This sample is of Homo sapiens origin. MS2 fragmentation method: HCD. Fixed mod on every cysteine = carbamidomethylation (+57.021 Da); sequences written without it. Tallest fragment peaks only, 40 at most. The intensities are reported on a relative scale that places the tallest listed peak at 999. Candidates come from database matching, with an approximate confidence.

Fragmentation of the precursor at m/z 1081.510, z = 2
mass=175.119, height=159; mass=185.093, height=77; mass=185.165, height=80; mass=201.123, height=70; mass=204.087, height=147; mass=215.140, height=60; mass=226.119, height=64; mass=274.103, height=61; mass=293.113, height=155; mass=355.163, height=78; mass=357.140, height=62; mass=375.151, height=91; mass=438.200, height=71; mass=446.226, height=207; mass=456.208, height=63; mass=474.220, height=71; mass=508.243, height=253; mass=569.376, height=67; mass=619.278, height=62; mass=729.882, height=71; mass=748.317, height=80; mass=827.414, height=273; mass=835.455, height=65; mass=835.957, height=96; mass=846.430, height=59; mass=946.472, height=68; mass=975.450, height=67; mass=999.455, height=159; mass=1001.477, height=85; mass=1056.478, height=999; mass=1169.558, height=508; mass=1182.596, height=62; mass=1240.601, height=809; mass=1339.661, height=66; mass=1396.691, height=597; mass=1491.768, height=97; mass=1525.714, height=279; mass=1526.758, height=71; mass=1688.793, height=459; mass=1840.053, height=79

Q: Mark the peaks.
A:
  185.093 b2-18
  274.103 internal-TDG
  293.113 internal-YE
  357.140 b4-18
  375.151 b4
  446.226 a5
  456.208 b5-18
  474.220 b5
  508.243 y5
  619.278 b6-18
  748.317 b7-18
  827.414 y7
  975.450 b10-18
  999.455 y9
  1056.478 y10
  1169.558 y11
  1240.601 y12
  1339.661 y13
  1396.691 y14
  1525.714 y15
  1688.793 y16

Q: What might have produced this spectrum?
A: TTDGVYEGVAIGGDRYPGSTF
Confidence: 0.99

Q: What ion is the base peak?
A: Assignment for m/z 1056.478: y10, i.e. the last 10 residues (GGDRYPGSTF), charge 1+.

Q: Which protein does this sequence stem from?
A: ATP-citrate synthase (ACLY, P53396), residues 677 to 697.